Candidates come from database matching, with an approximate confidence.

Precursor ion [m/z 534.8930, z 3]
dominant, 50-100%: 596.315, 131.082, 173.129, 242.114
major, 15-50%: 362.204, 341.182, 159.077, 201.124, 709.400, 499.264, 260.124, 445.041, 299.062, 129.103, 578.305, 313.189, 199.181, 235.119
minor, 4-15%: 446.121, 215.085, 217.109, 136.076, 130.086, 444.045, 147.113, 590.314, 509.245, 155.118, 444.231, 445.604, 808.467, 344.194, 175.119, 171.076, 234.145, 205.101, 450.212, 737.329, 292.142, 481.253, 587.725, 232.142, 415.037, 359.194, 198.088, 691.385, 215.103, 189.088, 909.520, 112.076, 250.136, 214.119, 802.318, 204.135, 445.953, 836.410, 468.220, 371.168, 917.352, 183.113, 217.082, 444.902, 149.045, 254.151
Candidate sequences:
1. IISDPC(cam)DSC(cam)HGEGR (0.85)
Modifications: carbamidomethylation on C6 and carbamidomethylation on C9
Error: +0.6 ppm
Residues the ladder does not order: I1-D4, P5-C6, S8-E12
Ion assignments: 175.119 [y1] | 232.142 [y2] | 802.318 [y7] | 917.352 [y8] | 587.725 [y10++] | 199.181 [a2]

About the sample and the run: Proteolysis was carried out with trypsin. The fragmentation method was HCD, and the measurements were made on Q Exactive.